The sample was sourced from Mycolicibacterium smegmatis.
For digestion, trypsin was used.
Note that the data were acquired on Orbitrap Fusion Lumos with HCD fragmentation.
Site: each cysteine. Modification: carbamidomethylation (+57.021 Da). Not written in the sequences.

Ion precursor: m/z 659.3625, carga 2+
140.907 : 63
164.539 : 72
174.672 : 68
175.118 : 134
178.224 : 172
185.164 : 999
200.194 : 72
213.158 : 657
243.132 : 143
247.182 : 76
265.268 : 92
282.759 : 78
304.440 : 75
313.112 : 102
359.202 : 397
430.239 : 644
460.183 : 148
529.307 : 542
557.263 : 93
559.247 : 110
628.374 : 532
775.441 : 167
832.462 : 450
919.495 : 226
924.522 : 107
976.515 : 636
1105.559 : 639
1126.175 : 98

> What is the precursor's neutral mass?
It comes to 1316.710 Da, via (m/z − 1.00728) × 2.

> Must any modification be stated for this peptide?
No, none to report.

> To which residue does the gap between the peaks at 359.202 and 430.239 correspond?
The two peaks differ by 71.037; this matches alanine (A), residue mass 71.037.

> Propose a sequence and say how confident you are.
VLEGSGFVVAPSR 0.99

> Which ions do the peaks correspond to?
a2	185.16
b2	213.16
y4	430.24
y11	1105.56
y10	976.52
y5	529.31
y6	628.37
y8	832.46
y3	359.20
y9	919.50
y7	775.44
int(LE)	243.13
y1	175.12